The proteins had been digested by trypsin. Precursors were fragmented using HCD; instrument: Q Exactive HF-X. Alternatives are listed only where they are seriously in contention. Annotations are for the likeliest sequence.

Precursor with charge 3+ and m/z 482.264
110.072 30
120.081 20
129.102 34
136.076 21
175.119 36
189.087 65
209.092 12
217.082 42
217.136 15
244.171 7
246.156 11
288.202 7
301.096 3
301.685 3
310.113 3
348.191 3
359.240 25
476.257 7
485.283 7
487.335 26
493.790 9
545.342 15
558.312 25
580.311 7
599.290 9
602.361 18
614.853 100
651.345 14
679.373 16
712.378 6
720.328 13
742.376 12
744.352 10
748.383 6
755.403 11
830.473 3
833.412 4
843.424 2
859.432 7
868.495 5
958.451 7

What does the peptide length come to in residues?
12 residues long.

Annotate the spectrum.
y1 = 175.119, y2 = 246.156, y3 = 359.240, y4 = 487.335, y4²⁺ = 244.171, y5 = 602.361, y5²⁺ = 301.685, y7 = 830.473, y8²⁺ = 493.790, y9²⁺ = 558.312, y10²⁺ = 614.853, y11²⁺ = 679.373, b2 = 217.082, b6 = 744.352, b7 = 843.424, b8 = 958.451, a2 = 189.087, parent-H2O³⁺ = 476.257

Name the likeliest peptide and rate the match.
SELEREVDKLAR
Confidence: 99%
Not ruled out: none found

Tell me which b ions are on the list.
b2, b6, b7 and b8.

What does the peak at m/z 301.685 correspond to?
m/z: 301.685 | Ion: y5²⁺ | Description: the last 5 residues (DKLAR), charge 2+

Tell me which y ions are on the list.
y1, y2, y3, y4, y5, y7, y8, y9, y10 and y11.

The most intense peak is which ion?
Ion y10²⁺ is the peak at m/z 614.853: the last 10 residues (LEREVDKLAR), charge 2+.